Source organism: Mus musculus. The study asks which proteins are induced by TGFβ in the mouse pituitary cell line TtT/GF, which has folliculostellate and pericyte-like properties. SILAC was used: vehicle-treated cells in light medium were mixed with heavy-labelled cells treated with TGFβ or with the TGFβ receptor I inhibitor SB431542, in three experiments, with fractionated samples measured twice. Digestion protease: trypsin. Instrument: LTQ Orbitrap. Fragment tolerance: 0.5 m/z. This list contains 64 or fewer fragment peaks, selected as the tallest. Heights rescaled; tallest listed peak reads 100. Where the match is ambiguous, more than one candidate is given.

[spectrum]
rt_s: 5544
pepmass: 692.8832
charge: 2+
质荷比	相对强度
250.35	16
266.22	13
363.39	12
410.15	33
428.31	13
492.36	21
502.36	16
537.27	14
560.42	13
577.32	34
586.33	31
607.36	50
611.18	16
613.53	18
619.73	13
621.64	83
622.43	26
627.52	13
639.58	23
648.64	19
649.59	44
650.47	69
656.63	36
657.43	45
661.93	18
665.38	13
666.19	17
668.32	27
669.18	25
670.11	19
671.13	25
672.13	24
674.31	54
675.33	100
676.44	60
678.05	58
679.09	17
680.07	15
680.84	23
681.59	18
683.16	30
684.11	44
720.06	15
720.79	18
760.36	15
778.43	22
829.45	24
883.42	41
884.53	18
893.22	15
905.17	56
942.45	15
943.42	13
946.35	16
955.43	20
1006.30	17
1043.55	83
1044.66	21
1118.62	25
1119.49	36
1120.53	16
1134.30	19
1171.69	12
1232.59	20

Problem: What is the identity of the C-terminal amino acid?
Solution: K, lysine.

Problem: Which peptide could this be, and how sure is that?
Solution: AAAQC[+57.0215]YIDLIIK[+6.0201]
Confidence in the match: confident, 99%

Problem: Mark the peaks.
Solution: y8 1043.55; y5 607.36; y11^2+ 657.43; prec-H2O^2+ 684.11; y7 883.42; b10 1119.49; y9^2+ 586.33; b7 778.43; y4 492.36; y8 iso1 1044.66; b11 1232.59; y7 iso1 884.53; b9 1006.30; b5 502.36; b10 iso1 1120.53; b7-H2O 760.36; b8 893.22; y2 266.22; b6 665.38; y9 1171.69

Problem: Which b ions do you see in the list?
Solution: b5, b6, b7, b8, b9, b10 and b11.